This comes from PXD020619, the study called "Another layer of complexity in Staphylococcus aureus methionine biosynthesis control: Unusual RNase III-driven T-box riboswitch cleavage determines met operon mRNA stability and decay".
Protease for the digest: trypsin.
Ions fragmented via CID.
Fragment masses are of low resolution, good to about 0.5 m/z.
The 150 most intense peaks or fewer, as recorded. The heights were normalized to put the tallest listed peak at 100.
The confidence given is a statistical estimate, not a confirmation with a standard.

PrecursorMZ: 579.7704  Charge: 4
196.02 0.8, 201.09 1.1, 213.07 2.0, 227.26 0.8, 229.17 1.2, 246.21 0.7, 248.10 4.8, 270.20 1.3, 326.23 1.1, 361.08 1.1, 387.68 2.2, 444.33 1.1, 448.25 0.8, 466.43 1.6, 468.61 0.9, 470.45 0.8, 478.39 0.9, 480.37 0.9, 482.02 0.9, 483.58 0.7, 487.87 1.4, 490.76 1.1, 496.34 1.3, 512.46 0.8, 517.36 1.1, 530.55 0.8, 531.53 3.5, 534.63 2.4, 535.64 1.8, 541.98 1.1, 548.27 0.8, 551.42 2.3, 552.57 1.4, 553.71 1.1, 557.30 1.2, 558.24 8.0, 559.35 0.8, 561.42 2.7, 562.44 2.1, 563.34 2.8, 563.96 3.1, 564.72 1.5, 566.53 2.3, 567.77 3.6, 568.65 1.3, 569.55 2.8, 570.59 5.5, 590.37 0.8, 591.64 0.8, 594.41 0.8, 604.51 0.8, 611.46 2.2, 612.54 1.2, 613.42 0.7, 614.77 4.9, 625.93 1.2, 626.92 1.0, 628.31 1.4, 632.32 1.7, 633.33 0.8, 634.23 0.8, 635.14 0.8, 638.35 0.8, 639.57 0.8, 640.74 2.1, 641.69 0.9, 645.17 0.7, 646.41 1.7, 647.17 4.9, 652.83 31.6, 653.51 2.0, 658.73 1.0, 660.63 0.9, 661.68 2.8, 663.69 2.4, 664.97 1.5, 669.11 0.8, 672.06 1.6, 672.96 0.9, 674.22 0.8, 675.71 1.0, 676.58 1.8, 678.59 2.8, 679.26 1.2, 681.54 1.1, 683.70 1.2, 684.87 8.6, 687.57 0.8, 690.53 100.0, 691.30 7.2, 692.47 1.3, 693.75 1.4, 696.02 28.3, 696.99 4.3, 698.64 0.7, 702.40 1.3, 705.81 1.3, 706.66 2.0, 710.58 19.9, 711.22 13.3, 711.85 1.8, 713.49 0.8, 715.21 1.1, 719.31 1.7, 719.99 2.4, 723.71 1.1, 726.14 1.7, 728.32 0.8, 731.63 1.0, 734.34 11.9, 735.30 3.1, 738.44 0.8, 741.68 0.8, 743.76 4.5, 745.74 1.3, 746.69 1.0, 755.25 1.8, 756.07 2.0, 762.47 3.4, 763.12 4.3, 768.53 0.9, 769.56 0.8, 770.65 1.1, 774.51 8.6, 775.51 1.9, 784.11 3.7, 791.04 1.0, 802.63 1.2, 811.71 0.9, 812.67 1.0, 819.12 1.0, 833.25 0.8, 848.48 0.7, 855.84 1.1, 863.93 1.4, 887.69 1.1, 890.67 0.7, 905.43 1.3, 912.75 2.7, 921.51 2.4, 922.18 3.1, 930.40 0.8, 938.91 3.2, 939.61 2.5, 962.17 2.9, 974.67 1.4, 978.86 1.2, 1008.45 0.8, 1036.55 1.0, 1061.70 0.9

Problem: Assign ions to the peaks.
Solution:
| m/z | ion |
|---|---|
| 611.46 | y5 |
| 774.51 | y6 +Y |
| 531.53 | y9^2 +SSI |
| 784.11 | y13^2 |
| 921.51 | y15^2 +DC[Carbamidomethyl] |
| 652.83 | y16^3 +N |
| 690.53 | y17^3 +L |
| 248.10 | b2 +SC[Carbamidomethyl] |
| 612.54 | y5 iso1 |
| 775.51 | y6 iso1 |

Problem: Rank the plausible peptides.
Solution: SC[Carbamidomethyl]LNDC[Carbamidomethyl]YDKVSSIYDHLVK 99%